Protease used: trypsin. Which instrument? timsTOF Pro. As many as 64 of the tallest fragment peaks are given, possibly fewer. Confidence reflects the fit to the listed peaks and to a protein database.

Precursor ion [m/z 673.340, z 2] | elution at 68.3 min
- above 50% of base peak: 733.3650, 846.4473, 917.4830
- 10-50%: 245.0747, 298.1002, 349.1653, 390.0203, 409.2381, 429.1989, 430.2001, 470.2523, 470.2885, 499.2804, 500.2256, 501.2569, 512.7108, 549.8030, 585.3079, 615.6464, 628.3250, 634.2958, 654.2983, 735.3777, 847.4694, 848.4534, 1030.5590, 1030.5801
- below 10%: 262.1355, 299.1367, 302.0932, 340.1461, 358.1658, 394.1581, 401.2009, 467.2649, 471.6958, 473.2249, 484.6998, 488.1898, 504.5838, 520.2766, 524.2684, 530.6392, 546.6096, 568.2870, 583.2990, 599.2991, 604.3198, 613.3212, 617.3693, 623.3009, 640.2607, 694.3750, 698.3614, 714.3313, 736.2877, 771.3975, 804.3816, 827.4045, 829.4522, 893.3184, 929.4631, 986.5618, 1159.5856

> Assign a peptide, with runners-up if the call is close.
ADELALVDVASDK, 99%

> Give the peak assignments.
245.0747 → DE internal
262.1355 → y2
298.1002 → b3-H2O
349.1653 → y3
401.2009 → a4
429.1989 → b4
500.2256 → b5
501.2569 → y5-H2O
613.3212 → b6
634.2958 → y6
694.3750 → b7-H2O
733.3650 → y7
827.4045 → b8
846.4473 → y8
917.4830 → y9
1030.5801 → y10
1159.5856 → y11

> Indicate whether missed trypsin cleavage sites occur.
Zero.

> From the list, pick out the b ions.
b4, b5, b6 and b8.

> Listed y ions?
y2, y3, y6, y7, y8, y9, y10 and y11.